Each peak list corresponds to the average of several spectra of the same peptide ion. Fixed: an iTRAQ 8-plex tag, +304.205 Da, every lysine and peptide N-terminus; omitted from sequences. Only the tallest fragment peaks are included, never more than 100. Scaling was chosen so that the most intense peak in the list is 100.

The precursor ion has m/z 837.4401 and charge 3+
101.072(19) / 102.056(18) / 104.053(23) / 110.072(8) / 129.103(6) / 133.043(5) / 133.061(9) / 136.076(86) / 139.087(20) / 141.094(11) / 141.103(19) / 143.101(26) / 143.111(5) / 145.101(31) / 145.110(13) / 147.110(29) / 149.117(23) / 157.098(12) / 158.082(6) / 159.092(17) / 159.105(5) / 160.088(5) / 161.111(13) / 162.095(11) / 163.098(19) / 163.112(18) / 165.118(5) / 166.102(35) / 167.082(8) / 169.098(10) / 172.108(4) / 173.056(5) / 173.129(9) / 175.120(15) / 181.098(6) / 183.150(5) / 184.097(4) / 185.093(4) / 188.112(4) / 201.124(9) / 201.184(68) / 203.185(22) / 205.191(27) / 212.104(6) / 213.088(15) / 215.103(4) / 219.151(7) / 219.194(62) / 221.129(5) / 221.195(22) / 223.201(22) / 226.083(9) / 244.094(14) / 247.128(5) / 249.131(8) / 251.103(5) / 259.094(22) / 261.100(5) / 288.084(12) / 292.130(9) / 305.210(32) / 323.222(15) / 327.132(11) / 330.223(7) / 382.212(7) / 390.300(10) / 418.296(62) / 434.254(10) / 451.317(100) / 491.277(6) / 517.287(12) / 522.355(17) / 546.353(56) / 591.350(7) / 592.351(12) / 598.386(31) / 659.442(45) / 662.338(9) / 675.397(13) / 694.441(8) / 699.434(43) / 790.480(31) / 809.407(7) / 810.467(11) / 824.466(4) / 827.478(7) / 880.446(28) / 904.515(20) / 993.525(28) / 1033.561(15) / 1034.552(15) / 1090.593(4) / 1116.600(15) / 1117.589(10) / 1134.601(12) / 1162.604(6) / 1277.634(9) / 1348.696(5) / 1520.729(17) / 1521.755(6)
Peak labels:
ion	m/z
y(1)	451.317
immonium Y	136.076
b(1)	418.296
b(2)	546.353
b(3)	659.442
y(3)	699.434
tag ion	305.210
y(2)	598.386
b(4)	790.480
immonium M	104.053
b(5)	904.515
immonium Q	101.072
immonium E	102.056
b(11)	1520.729
b(7)-H2O	1116.600
b(6) 13C	1034.552
b(6)	1033.561
internal DGD	288.084
b(7)	1134.601
y(4)-NH3	810.467
b(7)-NH3	1117.589
a(1)	390.300
y(8)	1277.634
y(4)	827.478
y(7)	1162.604
b(11) 13C	1521.755
b(9)	1348.696
Suggested sequence: IQLMNETVDGDYQTFK
Match confidence: 0.99
Chemical formula: C97[13C]14H176N26[15N]2O35S
Calculated mass: 2509.2984 Da
Explained intensity: 42%
Bonds covered: 14 of 15
Protein: Pyruvate dehydrogenase E1 component (aceE, P0AFG8)
Taxon: Escherichia coli

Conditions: Source organism: Escherichia coli. The data were collected using HCD fragmentation.